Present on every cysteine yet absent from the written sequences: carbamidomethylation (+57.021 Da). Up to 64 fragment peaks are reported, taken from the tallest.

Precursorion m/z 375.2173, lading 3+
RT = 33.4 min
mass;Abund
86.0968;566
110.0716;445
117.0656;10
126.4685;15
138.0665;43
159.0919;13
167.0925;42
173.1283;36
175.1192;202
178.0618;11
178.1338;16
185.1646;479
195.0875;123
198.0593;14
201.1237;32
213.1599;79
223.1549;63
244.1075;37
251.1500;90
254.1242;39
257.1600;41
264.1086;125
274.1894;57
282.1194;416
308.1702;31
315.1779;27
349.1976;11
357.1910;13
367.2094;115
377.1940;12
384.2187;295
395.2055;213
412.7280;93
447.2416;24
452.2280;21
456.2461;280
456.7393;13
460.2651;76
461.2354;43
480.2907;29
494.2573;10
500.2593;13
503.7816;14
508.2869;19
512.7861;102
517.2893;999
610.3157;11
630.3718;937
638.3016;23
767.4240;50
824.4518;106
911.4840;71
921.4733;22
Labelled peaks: 175.1192 = y1, 274.1894 = y2, 460.2651 = y3, 517.2893 = y4, 630.3718 = y5, 767.4240 = y6, 384.2187 = y6++, 824.4518 = y7, 412.7280 = y7++, 911.4840 = y8, 456.2461 = y8++, 512.7861 = y9++, 213.1599 = b2, 257.1600 = y2-NH3, 500.2593 = y4-NH3, 447.2416 = y8-H2O++, 503.7816 = y9-H2O++, 185.1646 = a2, 167.0925 = GH-CO internal, 173.1283 = LS-CO internal, 195.0875 = GH internal, 201.1237 = LS internal, 223.1549 = HL-CO internal, 244.1075 = GW internal, 251.1500 = HL internal, 264.1086 = SGH-H2O internal, 282.1194 = SGH internal, 308.1702 = GHL internal, 357.1910 = LGW internal, 395.2055 = LSGH internal, 86.0968 = Imm-L/I, 110.0716 = Imm-H, 159.0919 = Imm-W
Putative IDs: {"VLSGHLGWVR": 0.99}
Mods: none | Formula: C52H82N16O12 | Calculated mass: 1122.6298 Da | Share of listed intensity explained: 92% | Protein: Pre-mRNA-splicing factor PRP46 (SMACR_00484, A0A8S9A0X0) | Position in protein: 193-202 | Taxon: Sordaria macrospora

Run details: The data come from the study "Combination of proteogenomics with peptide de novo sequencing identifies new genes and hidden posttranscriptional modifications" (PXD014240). Taxon: Sordaria macrospora. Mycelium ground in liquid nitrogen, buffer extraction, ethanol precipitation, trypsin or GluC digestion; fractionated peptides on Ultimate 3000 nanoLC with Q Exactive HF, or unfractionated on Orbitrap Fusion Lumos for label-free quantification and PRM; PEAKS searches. Sample details: strain: R19027 (wild type); genotype: wild type; genome: PRJNA391581; material: mycelium; time: 7 days; medium: BMM liquid medium; method: trypsin digestion, pH 8. Digestion: trypsin.